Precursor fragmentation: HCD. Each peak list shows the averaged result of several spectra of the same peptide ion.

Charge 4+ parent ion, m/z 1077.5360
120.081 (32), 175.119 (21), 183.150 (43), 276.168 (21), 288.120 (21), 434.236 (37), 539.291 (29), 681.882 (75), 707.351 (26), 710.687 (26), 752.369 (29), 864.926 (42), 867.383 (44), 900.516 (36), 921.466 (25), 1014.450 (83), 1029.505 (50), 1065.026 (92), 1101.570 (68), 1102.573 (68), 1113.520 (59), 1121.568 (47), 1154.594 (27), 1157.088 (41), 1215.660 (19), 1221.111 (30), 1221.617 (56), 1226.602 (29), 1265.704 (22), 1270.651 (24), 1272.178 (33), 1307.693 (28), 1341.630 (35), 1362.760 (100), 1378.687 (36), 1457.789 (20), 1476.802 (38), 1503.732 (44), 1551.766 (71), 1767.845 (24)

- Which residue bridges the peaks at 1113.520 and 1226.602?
  The peaks are 113.082 apart, matching leucine or isoleucine (L/I) with residue mass 113.084.

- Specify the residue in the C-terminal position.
  That is arginine (R).

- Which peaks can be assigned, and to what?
  y1 = 175.12, y2 = 276.17, y4 = 434.24, y6 = 707.35, y7 = 867.38, y8 = 1014.45, y9 = 1113.52, y10 = 1226.60, y11 = 1341.63, y13 = 1551.77, y15 = 1767.85, b5 = 539.29, b11 = 1154.59, b14 = 1503.73, b14^2+ = 752.37, b16^2+ = 864.93, b17^2+ = 921.47, b19^2+ = 1029.51, b20^2+ = 1065.03, b21^2+ = 1121.57, b22^2+ = 1157.09, b23^2+ = 1221.11, b24^2+ = 1270.65, b26^2+ = 1378.69, int TDA = 288.12, imm F = 120.08, b23^2+ isotope = 1221.62

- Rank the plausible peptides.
  RPLGDTPGVFNPHDPQLTDALAQVTDPIDIVFC(cam)C(cam)LGTTR
Probability correct: 98%